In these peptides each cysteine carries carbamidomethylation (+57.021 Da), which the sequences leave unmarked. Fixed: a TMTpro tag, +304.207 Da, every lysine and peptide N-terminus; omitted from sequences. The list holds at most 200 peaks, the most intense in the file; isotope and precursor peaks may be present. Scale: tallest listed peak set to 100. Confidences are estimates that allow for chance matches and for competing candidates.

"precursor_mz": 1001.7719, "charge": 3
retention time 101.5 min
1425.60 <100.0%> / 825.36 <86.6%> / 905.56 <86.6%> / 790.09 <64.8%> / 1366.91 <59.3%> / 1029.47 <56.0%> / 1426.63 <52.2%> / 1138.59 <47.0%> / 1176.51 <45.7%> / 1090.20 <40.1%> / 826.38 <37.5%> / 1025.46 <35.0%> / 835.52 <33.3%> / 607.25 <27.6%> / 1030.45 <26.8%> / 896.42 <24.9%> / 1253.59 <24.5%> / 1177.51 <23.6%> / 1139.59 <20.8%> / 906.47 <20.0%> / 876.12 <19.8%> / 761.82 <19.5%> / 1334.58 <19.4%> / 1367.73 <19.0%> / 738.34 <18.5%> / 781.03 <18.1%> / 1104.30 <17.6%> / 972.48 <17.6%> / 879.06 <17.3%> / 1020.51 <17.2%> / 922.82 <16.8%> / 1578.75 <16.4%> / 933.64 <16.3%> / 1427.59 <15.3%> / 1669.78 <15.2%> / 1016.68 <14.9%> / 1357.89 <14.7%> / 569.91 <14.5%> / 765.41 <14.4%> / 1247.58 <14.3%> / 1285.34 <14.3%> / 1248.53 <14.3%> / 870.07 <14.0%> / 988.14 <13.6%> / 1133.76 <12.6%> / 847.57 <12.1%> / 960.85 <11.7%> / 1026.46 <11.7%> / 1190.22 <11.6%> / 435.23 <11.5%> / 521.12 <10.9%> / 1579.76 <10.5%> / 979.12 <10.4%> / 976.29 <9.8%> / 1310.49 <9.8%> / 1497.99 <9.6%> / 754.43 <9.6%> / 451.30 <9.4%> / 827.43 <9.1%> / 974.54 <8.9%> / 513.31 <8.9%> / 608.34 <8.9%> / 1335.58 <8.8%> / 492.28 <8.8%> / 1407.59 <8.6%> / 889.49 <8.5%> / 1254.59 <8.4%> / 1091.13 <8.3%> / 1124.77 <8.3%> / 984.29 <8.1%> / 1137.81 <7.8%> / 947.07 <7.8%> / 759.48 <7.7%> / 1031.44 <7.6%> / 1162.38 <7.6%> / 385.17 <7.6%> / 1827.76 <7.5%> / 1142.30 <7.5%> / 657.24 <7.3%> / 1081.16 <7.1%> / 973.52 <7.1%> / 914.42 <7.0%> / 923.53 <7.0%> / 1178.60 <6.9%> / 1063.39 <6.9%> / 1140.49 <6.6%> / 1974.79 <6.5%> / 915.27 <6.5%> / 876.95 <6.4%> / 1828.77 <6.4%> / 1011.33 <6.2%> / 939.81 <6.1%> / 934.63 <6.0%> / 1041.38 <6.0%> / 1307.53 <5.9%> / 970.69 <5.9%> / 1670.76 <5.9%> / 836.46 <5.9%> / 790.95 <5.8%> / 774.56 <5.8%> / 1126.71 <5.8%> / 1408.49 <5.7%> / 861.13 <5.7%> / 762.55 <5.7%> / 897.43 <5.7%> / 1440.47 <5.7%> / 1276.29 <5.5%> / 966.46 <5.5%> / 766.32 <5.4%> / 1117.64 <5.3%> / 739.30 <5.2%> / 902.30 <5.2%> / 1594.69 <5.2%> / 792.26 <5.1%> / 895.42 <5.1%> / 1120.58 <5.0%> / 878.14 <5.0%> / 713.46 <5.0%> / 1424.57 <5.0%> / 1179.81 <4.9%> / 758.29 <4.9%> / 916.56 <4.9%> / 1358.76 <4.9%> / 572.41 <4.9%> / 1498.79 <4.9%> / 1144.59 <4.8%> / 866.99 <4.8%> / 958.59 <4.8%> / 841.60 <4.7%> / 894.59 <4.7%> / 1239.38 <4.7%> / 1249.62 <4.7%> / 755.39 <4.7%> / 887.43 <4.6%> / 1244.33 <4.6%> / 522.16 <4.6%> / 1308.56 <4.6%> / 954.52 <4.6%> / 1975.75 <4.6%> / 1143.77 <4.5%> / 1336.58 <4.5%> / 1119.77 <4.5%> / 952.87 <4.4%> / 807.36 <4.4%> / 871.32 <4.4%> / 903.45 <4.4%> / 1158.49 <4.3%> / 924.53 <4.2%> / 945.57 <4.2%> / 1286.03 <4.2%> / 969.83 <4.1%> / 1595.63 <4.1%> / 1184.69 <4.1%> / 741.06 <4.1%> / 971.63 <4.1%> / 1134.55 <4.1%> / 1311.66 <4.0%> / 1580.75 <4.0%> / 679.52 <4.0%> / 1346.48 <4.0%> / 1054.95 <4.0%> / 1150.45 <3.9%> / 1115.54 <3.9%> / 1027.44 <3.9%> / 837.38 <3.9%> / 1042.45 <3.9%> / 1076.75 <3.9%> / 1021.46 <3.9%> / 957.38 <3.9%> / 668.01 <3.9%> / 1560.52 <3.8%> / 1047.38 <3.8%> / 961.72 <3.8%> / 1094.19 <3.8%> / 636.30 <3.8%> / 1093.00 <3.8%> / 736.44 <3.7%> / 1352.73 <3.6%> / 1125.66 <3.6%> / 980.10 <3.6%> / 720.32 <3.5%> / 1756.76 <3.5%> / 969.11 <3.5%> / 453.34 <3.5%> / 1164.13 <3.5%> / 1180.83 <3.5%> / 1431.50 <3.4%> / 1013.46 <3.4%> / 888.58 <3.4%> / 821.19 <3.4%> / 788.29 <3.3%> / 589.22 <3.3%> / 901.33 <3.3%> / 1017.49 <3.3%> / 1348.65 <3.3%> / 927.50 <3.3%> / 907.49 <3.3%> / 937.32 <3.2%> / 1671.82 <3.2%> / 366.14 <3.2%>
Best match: DSEEMEIDGDPFSAFGFSMN[Deamidated]GYPR
Probability correct: 98%
Mods: deamidation on N20 | Theoretical neutral mass: 3002.2911 Da | Precursor error: +0.9 ppm | Cleavages seen: 20 of 23 | Order taken from the database: D1-E3, P23-R24
Assignments: y3 at 435.23; y4 at 492.28; b7^2+ at 569.91; y5 at 607.25; b3 at 636.30; y6-18 at 720.32; y6 at 738.34; y6 M+1 at 739.30; b11^2+ at 761.82; b4 at 765.41; b4 M+1 at 766.32; y14-18^2+ at 781.03; y14^2+ at 790.09; y7-18 at 807.36; y7 at 825.36; y7 M+1 at 826.38; b12^2+ at 835.52; y15^2+ at 847.57; b13-18^2+ at 870.07; y16^2+ at 876.12; b13^2+ at 879.06; b5 at 896.42; b5 M+1 at 897.43; b14-18^2+ at 905.56; y17^2+ at 933.64; y8 at 972.48; y8 M+1 at 973.52; b15-18^2+ at 979.12; b15^2+ at 988.14; b16^2+ at 1016.68; b6 at 1025.46; b6 M+1 at 1026.46; y9 at 1029.47; y9 M+1 at 1030.45; b17^2+ at 1090.20; b18^2+ at 1133.76; b7 at 1138.59; b7 M+1 at 1139.59; y10-18 at 1158.49; y10 at 1176.51; y10 M+1 at 1177.51; b19-18^2+ at 1190.22; y11 at 1247.58; b8 at 1253.59; b8 M+1 at 1254.59; b21^2+ at 1285.34; b9 at 1310.49; b9 M+1 at 1311.66; y12 at 1334.58; y12 M+1 at 1335.58; b22^2+ at 1366.91; b10-18 at 1407.59; b10-18 M+1 at 1408.49; b10 at 1425.60; b10 M+1 at 1426.63; y14 at 1578.75; y14 M+1 at 1579.76; b12 at 1669.78; b12 M+1 at 1670.76; b13 at 1756.76; b14 at 1827.76; b14 M+1 at 1828.77; b15 at 1974.79; b15 M+1 at 1975.75

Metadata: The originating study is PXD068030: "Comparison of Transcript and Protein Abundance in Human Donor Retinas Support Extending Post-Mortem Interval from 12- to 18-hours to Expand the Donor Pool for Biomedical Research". The sample material stems from Homo sapiens. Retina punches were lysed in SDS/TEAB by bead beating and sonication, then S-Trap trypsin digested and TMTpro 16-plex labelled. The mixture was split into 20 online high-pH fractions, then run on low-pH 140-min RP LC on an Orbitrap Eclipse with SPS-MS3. Sample details: material: retina (macular punch inferior to fovea); mixed in multiplex: post-mortem interval 12 h and 18 h, 7 donors; fraction: high pH fraction 22% acetonitrile. The proteins were cleaved with trypsin. Spectra were recorded on Orbitrap Eclipse using CID fragmentation. Fragments were measured at unit resolution, so match them within 0.5 m/z.